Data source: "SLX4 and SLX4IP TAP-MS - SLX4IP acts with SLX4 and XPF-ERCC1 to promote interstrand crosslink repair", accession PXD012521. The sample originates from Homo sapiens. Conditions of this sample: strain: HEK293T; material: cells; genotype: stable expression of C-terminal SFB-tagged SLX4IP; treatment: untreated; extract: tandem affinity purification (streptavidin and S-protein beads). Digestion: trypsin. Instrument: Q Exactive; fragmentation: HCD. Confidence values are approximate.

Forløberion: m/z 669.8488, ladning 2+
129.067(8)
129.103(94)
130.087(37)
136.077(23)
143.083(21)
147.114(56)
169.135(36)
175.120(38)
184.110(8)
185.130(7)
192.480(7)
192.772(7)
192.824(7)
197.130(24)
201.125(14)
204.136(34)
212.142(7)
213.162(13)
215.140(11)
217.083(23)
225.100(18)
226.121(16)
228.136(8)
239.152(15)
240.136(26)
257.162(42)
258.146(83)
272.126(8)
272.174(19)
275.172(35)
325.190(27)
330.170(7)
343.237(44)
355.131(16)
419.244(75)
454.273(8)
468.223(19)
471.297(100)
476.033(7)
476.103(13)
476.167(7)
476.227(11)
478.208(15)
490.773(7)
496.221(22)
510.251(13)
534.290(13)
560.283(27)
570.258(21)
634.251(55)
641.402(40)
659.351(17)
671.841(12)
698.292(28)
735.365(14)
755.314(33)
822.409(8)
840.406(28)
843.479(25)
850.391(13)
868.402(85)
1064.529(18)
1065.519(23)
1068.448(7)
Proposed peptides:
1) AAESHW[+15.9949]GLPVQK (confidence 0.90)
Chemical formula: C60H91N17O18
Monoisotopic mass: 1337.6728 Da
Mass error: +7.6 ppm
Matched intensity: 61%
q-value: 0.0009
Protein: Protein SLX4IP (SLX4IP, Q5VYV7)
Position in protein: 228-239
Taxon: Homo sapiens
Residues whose order the peaks leave open: P9-V10
Explained peaks:
129.10,y1-H2O
130.09,y1-NH3
143.08,b2
147.11,y1
169.14,int. PV-CO
197.13,int. PV
217.08,int. ES
225.10,int. SH
228.14,int. VQ
257.16,y2-H2O
258.15,y2-NH3
272.13,b3
275.17,y2
325.19,int. PVQ
454.27,y4-NH3
468.22,a5
471.30,y4
478.21,b5-H2O
490.77,y8^2
496.22,b5
510.25,int. HW[+15.9949]GL
534.29,y9^2
641.40,y6
698.29,b6
755.31,b7
840.41,a8
843.48,y7
850.39,b8-H2O
868.40,b8
1064.53,b10